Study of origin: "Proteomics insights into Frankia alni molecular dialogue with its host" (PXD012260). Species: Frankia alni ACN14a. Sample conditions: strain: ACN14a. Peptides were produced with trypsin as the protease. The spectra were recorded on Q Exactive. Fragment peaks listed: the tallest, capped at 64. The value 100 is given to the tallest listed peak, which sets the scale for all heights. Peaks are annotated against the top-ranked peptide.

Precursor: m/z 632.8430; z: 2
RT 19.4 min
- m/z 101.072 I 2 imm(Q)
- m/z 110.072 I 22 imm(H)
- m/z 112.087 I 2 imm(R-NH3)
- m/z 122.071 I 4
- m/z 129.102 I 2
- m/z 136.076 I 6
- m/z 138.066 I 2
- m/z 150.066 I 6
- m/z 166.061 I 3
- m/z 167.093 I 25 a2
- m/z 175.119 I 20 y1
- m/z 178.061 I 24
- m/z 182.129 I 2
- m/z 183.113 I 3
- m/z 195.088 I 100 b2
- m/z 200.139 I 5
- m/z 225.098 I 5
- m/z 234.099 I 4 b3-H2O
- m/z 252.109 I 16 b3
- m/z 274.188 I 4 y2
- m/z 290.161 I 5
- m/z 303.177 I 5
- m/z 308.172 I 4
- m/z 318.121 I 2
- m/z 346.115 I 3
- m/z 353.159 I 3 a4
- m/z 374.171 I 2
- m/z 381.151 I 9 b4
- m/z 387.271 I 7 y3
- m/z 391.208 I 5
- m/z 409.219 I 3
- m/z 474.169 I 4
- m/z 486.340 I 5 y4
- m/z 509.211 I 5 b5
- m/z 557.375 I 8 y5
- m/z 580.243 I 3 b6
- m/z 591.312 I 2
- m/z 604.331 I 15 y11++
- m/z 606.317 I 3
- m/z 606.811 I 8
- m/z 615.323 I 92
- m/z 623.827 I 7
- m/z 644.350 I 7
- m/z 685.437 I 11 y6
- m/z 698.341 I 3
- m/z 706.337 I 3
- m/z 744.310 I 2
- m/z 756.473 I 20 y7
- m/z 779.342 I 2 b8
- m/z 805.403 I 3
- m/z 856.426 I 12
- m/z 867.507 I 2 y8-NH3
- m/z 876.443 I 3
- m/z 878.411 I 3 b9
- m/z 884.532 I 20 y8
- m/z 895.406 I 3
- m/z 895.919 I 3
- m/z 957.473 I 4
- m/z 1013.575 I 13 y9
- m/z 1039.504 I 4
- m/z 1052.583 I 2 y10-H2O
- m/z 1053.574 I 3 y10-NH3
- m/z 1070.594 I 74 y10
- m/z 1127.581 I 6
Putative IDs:
- GHGEQAQAVLVR, probability 99%
PTMs: none
Formula: C53H89N19O17
Theoretical neutral mass: 1263.6684 Da
Cleavages seen: 11 of 11
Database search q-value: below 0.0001
Protein: Uncharacterized protein (FRAAL2469, Q0RMX8)
Position in protein: 96-107
Species: Frankia alni
Order not fixed by the main ion series: none
Apparently also in the isolation window: HGLTPDGQVGQR (2+), giving y2 303.18, b3 308.17, b4 409.22, y6 644.35, y8 856.43, y9 957.47, y11 1127.58